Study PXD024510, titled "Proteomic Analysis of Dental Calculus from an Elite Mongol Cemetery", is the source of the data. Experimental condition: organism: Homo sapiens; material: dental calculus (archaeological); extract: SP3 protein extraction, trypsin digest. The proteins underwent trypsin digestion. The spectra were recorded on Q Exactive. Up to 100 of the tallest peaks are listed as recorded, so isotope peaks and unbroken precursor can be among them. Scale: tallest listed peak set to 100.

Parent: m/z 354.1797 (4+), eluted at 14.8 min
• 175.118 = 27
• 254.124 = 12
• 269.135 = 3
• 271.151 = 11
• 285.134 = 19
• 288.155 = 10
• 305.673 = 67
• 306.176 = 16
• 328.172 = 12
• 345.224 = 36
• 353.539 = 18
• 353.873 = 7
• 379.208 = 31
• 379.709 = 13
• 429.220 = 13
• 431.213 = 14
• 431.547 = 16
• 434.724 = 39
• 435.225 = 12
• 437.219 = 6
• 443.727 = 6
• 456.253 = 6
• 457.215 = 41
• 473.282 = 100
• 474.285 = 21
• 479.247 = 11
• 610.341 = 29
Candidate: NRGEAEFHQAVR
Estimated confidence: firm, 99%
PTMs: none
Monoisotopic mass: 1412.6909 Da
Backbone bonds with an ion: 9 of 11
Residues whose order the peaks leave open: N1-R2, A10-V11
Assigned peaks: y1 (175.118); y3 (345.224); y4 (473.282); y5 (610.341); y5++ (305.673); y6++ (379.208); y7++ (443.727); y8++ (479.247); b2 (271.151); b3 (328.172); b4 (457.215); y4-NH3 (456.253); y7-H2O++ (434.724); b2-NH3 (254.124); a4 (429.220); int. FH (285.134); y5++ 13C (306.176); y6++ 13C (379.709); y7-H2O++ 13C (435.225); y4 13C (474.285)